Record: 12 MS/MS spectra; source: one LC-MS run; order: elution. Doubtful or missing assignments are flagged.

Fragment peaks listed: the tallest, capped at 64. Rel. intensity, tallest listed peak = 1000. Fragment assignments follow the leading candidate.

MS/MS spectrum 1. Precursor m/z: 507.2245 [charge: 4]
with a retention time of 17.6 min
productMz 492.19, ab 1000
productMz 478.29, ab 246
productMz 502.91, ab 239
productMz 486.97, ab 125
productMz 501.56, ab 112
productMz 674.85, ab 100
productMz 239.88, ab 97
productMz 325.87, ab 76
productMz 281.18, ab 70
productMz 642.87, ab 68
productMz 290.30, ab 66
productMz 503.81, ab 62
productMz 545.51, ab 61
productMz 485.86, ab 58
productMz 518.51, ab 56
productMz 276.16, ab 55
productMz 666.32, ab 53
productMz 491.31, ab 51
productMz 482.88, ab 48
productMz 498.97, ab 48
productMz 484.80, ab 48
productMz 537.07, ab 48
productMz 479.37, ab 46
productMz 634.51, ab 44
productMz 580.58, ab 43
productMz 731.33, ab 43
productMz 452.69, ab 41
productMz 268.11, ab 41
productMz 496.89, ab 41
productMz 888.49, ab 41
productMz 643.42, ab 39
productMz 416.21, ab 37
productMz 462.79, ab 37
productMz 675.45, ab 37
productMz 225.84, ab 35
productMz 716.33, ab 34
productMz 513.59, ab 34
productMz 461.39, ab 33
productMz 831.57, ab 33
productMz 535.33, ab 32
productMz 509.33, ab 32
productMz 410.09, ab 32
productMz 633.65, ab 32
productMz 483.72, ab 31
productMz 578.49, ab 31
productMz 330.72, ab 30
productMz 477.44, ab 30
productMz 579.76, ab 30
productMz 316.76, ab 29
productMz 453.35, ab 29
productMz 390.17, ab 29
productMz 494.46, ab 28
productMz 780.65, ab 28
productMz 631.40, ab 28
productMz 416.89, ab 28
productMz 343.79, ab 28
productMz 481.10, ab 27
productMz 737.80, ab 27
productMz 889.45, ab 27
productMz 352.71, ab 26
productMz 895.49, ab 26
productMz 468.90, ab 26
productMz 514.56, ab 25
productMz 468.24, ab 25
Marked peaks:
276.16,y2
390.17,y3
895.49,y7
674.85,y12²⁺
478.29,b4
239.88,b4²⁺
502.91,precursor-H2O⁴⁺
479.37,b4 13C
First choice: SRD[Dehydrated]HTVSATHGDM[Oxidation]DQNTR - 50% / S[Dehydrated]RDHTVSATHGDM[Oxidation]DQNTR - 35%
Too few site-determining ions to place the modification firmly.

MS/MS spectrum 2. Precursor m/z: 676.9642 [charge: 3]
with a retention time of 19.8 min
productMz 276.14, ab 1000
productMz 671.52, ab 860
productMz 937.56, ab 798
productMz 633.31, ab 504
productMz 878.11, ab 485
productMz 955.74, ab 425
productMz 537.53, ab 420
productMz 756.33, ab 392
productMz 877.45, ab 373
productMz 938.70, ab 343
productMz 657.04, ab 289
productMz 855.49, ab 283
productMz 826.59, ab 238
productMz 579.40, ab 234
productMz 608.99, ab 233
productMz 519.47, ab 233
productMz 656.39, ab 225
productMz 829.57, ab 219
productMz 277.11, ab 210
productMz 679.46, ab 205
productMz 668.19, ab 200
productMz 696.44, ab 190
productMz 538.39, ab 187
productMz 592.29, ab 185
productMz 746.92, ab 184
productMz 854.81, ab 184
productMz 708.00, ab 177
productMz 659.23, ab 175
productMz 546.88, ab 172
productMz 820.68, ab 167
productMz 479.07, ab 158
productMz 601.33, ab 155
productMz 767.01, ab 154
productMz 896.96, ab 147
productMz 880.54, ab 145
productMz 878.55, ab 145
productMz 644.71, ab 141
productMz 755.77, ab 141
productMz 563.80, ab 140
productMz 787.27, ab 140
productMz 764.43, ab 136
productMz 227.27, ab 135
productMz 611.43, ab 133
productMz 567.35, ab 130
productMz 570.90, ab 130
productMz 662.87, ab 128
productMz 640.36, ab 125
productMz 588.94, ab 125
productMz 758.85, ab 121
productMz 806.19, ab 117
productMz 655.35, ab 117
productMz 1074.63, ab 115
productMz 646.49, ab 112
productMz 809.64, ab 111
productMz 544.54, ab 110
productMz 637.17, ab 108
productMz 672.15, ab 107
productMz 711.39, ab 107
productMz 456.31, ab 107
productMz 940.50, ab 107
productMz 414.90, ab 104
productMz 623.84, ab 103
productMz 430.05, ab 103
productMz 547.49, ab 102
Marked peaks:
276.14,y2
519.47,y4
880.54,y7
937.56,y8
1074.63,y9
696.44,b6
955.74,b9
546.88,b10²⁺
877.45,b16²⁺
227.27,b2-NH3
679.46,b6-NH3
623.84,y11²⁺ or b12-H2O²⁺
938.70,y8 13C
First choice: SRDHTVSATHGDMDQN[Deamidated]TR - 90%

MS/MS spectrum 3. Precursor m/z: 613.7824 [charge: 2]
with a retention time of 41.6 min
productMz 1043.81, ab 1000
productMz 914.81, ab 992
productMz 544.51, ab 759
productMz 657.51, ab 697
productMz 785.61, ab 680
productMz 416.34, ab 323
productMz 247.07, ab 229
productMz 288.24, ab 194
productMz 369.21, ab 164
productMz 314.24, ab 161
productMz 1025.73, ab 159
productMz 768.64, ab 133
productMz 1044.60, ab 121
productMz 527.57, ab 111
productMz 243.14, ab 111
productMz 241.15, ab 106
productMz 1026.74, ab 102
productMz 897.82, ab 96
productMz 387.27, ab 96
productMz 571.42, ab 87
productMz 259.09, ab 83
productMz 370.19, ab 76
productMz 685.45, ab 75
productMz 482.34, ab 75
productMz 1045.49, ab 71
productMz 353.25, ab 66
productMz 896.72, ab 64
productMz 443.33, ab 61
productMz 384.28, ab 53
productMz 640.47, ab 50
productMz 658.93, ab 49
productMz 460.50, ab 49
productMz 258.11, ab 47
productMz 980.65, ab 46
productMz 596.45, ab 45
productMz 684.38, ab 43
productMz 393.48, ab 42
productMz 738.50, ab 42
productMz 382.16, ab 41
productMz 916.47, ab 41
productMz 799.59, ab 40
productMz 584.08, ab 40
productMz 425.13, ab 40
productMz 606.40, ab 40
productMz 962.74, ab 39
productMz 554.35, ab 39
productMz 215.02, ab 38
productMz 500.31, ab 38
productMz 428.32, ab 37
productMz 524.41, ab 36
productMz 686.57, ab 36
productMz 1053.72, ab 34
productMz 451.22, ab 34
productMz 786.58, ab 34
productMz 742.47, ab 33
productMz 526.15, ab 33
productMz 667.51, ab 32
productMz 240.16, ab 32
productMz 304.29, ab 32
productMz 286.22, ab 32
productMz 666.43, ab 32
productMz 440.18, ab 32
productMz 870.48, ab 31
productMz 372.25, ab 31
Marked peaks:
247.07,y2
304.29,y3
685.45,y8
742.47,y9
870.48,y11
243.14,b3
428.32,b6
980.65,b14
286.22,y3-H2O
215.02,a3
686.57,y8 13C
First choice: GGQGGAGGPGGLGGPM - 60%

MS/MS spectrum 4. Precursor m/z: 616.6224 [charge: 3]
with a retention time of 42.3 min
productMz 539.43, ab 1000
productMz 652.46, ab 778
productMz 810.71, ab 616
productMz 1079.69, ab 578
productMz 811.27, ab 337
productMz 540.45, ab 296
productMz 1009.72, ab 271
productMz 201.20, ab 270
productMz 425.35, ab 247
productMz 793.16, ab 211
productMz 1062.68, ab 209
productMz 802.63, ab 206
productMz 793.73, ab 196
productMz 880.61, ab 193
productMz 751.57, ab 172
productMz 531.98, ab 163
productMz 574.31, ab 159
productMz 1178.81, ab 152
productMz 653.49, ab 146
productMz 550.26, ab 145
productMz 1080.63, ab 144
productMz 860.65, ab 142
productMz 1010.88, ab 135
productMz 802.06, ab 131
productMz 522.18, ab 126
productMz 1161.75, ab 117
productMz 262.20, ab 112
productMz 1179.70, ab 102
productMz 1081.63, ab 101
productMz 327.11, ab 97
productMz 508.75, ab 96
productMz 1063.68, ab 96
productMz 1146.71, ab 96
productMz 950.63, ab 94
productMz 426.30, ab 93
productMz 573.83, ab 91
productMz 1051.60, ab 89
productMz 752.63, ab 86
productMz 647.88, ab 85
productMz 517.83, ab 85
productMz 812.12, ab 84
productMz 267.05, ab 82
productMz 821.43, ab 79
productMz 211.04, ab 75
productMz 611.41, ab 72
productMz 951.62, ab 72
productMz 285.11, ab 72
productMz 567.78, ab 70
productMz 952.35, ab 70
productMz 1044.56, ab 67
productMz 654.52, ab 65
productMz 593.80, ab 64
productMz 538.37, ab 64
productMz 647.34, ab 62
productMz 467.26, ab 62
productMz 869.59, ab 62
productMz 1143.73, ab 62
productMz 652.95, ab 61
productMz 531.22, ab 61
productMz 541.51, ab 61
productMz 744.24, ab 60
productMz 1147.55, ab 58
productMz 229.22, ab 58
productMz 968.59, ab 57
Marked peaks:
262.20,y2
425.35,y3
539.43,y4
652.46,y5
751.57,y6
880.61,y7
1009.72,y8
1146.71,y9
810.71,y13²⁺
229.22,b2
968.59,b8
538.37,b5-NH3
821.43,b7-H2O
201.20,a2
573.83,y9²⁺ or y14³⁺
426.30,y3 13C
540.45,y4 13C
752.63,y6 13C
1010.88,y8 13C
1147.55,y9 13C
First choice: EVDQT[Dehydrated]FHEEVINYSR - 60% / EVD[Dehydrated]QTFHEEVINYSR - 25%
Too few site-determining ions to place the modification firmly.

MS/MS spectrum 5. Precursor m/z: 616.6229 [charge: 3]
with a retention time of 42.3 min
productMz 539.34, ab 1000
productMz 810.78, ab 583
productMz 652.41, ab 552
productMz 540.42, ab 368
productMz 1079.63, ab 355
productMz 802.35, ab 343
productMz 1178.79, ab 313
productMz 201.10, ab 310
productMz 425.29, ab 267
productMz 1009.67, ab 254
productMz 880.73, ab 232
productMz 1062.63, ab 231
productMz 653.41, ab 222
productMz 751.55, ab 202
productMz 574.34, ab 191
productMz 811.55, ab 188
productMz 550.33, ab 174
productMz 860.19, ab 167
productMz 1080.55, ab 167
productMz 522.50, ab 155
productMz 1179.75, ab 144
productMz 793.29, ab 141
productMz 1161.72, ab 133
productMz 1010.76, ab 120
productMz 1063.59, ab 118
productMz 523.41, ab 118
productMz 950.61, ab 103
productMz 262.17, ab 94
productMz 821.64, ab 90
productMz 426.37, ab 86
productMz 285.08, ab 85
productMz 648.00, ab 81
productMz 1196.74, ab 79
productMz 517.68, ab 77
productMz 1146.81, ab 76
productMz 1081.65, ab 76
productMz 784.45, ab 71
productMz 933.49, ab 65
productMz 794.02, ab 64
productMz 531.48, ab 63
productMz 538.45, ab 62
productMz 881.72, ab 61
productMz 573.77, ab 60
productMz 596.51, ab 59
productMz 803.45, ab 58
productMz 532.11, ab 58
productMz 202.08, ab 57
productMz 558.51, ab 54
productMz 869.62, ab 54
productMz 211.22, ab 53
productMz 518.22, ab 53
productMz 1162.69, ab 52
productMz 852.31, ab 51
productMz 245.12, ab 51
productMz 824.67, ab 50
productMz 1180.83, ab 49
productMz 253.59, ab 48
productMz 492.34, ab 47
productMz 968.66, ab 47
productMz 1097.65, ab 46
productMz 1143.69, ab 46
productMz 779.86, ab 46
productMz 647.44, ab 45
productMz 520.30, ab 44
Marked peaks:
262.17,y2
425.29,y3
539.34,y4
652.41,y5
751.55,y6
1009.67,y8
647.44,y10²⁺
810.78,y13²⁺
860.19,y14²⁺
1097.65,b9
1196.74,b10
794.02,b13²⁺
245.12,y2-NH3
211.22,b2-H2O
201.10,a2
426.37,y3 13C
540.42,y4 13C
653.41,y5 13C
1010.76,y8 13C
First choice: EVD[Dehydrated]QTFHEEVINYSR - 55% / EVDQT[Dehydrated]FHEEVINYSR - 30%
Too few site-determining ions to place the modification firmly.

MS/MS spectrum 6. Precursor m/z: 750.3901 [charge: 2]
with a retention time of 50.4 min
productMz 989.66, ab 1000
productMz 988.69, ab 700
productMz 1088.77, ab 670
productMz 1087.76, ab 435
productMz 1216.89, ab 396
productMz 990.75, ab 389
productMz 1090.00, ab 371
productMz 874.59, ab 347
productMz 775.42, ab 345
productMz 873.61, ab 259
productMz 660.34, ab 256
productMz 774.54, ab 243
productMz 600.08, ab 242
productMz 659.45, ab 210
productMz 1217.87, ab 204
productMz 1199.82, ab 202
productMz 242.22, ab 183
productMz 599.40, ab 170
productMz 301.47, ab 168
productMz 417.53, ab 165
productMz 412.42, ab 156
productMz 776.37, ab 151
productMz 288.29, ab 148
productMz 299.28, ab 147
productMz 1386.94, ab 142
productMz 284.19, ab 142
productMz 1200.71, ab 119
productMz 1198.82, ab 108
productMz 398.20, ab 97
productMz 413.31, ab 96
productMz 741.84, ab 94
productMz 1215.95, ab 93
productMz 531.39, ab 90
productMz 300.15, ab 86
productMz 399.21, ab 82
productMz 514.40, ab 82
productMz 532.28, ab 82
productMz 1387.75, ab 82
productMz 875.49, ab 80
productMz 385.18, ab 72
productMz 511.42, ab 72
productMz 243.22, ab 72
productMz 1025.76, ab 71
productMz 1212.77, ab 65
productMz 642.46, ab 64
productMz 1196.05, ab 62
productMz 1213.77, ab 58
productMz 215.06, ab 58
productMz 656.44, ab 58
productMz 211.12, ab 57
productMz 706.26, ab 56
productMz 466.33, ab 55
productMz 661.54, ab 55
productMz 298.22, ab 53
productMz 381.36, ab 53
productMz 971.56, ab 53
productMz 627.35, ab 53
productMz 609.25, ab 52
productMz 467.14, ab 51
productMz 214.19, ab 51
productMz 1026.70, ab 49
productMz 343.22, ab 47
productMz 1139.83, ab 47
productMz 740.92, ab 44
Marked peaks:
288.29,y2
417.53,y3
660.34,y5
775.42,y6
874.59,y7
989.66,y8
1088.77,y9
1216.89,y10
1386.94,y12
284.19,b3
412.42,b4
511.42,b5
1212.77,b11
514.40,y4-H2O
642.46,y5-H2O
971.56,y8-H2O
1198.82,y10-H2O
1199.82,y10-NH3
600.08,y10-H2O²⁺
741.84,precursor-H2O²⁺
776.37,y6 13C
875.49,y7 13C
990.75,y8 13C
1200.71,y10-NH3 13C
1213.77,b11 13C
1217.87,y10 13C
1387.75,y12 13C
First choice: IGIQVDVDQN[Deamidated]EIR - 65% / IGIQVDVDQ[Deamidated]NEIR - 15% / IGIQ[Deamidated]VDVDQNEIR - 10%
Too few site-determining ions to place the modification firmly.

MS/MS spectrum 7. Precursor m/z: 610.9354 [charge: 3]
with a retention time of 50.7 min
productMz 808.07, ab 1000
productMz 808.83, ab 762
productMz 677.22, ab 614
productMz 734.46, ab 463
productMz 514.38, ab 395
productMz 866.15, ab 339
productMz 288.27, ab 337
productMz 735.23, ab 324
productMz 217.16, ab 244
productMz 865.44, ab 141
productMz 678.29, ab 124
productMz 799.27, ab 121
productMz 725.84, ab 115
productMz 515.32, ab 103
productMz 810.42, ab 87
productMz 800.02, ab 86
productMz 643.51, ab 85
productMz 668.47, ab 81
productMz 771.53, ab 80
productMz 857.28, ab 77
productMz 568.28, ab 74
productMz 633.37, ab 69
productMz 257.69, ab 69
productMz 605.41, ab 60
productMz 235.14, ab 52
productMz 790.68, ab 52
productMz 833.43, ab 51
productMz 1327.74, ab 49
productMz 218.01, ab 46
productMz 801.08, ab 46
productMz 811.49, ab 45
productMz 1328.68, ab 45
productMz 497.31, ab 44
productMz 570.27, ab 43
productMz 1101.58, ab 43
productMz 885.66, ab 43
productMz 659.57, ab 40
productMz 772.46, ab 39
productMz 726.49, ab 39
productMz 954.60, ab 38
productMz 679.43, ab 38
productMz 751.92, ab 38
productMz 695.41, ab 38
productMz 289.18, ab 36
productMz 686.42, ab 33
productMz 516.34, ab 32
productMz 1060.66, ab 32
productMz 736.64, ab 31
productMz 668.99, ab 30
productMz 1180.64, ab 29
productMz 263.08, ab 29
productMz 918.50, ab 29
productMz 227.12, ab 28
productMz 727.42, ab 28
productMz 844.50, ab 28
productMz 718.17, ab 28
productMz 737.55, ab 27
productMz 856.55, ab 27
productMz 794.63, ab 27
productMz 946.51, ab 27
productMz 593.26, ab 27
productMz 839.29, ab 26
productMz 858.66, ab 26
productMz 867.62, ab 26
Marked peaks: no assignments
First choice: not identified

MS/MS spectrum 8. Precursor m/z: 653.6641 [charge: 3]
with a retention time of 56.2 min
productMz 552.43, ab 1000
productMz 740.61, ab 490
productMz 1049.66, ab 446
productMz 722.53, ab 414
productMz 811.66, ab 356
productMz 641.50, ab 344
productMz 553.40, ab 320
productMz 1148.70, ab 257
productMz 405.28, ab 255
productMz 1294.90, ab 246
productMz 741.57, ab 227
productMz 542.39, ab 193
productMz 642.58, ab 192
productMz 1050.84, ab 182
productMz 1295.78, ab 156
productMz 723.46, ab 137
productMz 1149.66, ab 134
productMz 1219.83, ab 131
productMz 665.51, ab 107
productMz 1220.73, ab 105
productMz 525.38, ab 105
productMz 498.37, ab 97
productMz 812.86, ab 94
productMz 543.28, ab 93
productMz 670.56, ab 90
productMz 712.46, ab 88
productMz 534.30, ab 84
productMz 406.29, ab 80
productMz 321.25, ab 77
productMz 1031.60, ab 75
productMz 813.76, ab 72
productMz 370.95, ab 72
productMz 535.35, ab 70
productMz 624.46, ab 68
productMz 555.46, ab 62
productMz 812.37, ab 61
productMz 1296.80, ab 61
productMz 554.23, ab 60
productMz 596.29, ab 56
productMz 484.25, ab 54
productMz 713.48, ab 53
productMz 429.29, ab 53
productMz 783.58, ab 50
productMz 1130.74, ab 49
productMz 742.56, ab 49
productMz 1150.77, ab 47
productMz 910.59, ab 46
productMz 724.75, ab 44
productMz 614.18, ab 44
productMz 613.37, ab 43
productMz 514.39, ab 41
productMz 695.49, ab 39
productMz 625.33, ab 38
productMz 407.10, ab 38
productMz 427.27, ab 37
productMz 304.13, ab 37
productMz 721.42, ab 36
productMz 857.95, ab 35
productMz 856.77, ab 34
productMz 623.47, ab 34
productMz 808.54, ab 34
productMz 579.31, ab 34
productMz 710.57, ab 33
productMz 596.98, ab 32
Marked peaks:
405.28,y3
552.43,y4
665.51,y5
722.53,y6
1049.66,y9
1148.70,y10
429.29,b4
542.39,b5
641.50,b6
740.61,b7
370.95,b7²⁺
811.66,b8
910.59,b9
1294.90,b13
1031.60,y9-H2O
623.47,b6-H2O
624.46,b6-NH3
695.49,b14-H2O²⁺
783.58,a8
525.38,y9²⁺ or b5-NH3
1219.83,y11 or b12-H2O
406.29,y3 13C
543.28,b5 13C
553.40,y4 13C
642.58,b6 13C
723.46,y6 13C
741.57,b7 13C
1050.84,y9 13C
1149.66,y10 13C
1295.78,b13 13C
First choice: KGENLVVAVD[Dehydrated]DDGLFTER - 30% / KGENLVVAVDD[Dehydrated]DGLFTER - 30% / KGENLVVAVDDD[Dehydrated]GLFTER - 30%
Too few site-determining ions to place the modification firmly.

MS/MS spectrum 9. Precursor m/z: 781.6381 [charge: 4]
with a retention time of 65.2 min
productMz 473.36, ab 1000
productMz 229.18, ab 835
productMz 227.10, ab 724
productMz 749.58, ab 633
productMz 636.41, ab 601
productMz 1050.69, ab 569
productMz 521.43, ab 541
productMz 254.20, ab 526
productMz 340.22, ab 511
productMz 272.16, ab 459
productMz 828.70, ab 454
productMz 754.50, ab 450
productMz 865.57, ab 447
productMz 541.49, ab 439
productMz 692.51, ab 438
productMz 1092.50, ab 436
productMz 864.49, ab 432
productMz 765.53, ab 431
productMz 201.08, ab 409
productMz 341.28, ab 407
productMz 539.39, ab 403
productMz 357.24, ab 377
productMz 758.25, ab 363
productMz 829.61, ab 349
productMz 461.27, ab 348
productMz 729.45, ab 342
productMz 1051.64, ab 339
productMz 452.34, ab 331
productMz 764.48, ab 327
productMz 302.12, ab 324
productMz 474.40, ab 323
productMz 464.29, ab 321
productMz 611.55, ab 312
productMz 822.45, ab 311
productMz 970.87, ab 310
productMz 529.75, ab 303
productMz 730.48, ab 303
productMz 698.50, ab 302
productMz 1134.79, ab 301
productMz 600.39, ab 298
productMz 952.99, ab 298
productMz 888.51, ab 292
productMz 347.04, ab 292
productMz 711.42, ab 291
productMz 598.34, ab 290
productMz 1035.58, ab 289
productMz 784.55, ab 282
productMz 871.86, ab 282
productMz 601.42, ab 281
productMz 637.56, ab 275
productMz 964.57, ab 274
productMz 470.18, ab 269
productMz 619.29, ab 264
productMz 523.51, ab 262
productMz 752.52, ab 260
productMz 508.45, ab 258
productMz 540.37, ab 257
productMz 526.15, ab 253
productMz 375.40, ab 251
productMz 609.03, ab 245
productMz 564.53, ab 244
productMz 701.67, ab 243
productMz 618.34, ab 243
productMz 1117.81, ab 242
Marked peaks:
229.18,y2
357.24,y3
692.51,y6
347.04,y6²⁺
749.58,y7
375.40,y7²⁺
864.49,y8
1050.69,y10
526.15,y10²⁺
1092.50,y20²⁺
201.08,b2
272.16,b3
729.45,b8
1051.64,y10 13C
First choice: ISALSEAGVIYVM[Oxidation]THDSIGLGEDGPTHQPI - 90%

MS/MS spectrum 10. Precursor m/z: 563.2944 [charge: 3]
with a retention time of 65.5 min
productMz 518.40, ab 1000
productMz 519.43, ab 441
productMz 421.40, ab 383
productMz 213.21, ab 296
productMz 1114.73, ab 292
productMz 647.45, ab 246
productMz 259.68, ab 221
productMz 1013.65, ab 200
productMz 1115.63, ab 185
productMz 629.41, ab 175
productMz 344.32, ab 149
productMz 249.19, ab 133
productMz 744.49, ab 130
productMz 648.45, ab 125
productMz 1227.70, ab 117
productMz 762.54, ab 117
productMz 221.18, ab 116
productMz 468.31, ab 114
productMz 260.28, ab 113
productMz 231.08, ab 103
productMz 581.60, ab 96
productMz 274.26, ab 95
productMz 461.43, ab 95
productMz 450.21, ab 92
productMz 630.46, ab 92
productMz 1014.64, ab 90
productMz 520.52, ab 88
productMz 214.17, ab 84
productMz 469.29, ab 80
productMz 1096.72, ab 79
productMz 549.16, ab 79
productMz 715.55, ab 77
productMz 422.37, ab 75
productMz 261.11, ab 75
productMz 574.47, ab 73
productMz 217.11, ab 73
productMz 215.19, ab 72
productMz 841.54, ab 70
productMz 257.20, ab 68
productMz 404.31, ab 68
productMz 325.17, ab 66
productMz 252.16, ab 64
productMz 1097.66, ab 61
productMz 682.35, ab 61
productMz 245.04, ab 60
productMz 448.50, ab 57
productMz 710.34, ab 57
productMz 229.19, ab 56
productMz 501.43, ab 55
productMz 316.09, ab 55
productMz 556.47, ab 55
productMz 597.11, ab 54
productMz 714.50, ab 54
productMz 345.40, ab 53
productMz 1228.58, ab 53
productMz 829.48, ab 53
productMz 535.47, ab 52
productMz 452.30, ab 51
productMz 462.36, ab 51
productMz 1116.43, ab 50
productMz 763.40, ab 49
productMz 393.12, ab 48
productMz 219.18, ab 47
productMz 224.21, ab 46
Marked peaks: no assignments
First choice: none found

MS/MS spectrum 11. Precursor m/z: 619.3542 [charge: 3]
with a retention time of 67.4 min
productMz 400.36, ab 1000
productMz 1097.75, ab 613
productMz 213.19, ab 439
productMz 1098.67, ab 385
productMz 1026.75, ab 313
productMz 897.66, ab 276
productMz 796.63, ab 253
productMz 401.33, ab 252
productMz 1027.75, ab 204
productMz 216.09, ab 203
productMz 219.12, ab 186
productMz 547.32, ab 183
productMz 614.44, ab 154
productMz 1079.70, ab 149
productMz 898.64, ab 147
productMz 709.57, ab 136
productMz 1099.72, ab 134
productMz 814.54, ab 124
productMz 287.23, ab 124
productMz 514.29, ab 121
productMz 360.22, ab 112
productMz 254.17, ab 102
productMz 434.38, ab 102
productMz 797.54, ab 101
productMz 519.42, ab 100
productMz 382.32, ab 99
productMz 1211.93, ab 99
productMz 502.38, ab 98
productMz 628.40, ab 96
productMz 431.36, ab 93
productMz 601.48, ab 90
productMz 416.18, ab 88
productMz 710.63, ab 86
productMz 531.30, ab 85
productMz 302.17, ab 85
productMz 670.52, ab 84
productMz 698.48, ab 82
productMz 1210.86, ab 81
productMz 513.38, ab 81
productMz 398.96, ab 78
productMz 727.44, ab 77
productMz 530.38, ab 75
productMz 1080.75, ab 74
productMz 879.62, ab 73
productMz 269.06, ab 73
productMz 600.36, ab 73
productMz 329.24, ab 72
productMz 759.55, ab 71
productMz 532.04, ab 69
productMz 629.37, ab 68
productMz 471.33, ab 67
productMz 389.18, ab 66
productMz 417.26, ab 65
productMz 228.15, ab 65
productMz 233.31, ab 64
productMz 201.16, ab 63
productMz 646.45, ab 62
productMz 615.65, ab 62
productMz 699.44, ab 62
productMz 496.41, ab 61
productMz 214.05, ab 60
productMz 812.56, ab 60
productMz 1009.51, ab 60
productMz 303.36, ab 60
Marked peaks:
400.36,y4
513.38,y5
614.44,y6
727.44,y7
814.54,y8
897.66,y9
1026.75,y10
1097.75,y11
1210.86,y12
213.19,b2
360.22,b3
431.36,b4
646.45,b6
759.55,b7
228.15,y2-H2O
382.32,y4-H2O
496.41,y5-NH3
709.57,y7-H2O
796.63,y8-H2O
1079.70,y11-H2O
628.40,b6-H2O
812.56,b8-H2O
471.33,b9-H2O²⁺
514.29,b5-H2O or y10²⁺
401.33,y4 13C
898.64,y9 13C
1027.75,y10 13C
1080.75,y11-H2O 13C
1098.67,y11 13C
First choice: VIFATNIAET[Dehydrated]SLTIPGVK - 45% / VIFATNIAETS[Dehydrated]LTIPGVK - 25% / VIFATNIAE[Dehydrated]TSLTIPGVK - 20%
Too few site-determining ions to place the modification firmly.

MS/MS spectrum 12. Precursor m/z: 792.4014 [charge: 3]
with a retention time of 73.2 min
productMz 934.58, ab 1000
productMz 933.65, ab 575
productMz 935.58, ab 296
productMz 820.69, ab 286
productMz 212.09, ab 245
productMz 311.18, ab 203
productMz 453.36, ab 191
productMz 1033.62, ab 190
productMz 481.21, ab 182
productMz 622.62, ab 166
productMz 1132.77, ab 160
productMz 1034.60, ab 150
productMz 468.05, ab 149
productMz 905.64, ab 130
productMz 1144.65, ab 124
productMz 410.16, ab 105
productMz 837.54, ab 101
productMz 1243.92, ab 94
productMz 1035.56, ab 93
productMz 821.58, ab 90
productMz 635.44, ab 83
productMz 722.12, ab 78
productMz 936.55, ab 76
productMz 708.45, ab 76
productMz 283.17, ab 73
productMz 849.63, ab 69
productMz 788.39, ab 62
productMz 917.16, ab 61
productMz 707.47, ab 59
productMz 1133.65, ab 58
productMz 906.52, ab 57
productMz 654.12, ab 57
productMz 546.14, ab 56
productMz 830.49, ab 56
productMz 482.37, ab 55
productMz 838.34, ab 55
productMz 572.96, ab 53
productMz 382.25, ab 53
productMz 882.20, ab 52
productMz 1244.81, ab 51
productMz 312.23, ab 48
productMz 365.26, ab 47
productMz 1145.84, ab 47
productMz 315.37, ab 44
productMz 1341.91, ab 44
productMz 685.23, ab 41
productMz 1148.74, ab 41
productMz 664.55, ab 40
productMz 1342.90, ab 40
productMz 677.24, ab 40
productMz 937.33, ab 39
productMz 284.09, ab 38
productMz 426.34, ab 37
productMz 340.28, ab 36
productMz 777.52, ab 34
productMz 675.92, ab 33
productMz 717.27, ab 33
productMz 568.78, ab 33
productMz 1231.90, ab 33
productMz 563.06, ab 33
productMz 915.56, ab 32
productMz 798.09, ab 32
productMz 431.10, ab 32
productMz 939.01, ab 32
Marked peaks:
635.44,y5
837.54,y7
934.58,y8
468.05,y8²⁺
1033.62,y9
1132.77,y10
1231.90,y11
382.25,b3
707.47,b6
820.69,b7
933.65,b8
1144.65,b10
572.96,b10²⁺
1243.92,b11
622.62,b11²⁺
915.56,b8-H2O
453.36,a4
905.64,a8
821.58,b7 13C
838.34,y7 13C
935.58,y8 13C
1034.60,y9 13C
1133.65,y10 13C
1145.84,b10 13C
1244.81,b11 13C
First choice: HD[Dehydrated]FVPELIPNVVVPSDMDELK - 60% / HDFVPE[Dehydrated]LIPNVVVPSDMDELK - 20%
Too few site-determining ions to place the modification firmly.

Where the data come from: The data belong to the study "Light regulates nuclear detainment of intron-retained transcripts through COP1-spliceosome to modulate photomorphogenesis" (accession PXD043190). The material is from Arabidopsis thaliana. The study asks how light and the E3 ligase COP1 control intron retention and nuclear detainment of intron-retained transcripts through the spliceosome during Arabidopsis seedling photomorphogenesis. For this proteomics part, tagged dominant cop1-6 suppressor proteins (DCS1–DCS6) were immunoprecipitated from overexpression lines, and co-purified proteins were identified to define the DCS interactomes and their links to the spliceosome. Cleavage enzyme: trypsin. Acquired on Orbitrap Fusion with HCD. MS2 resolution: low (0.5 m/z tolerance).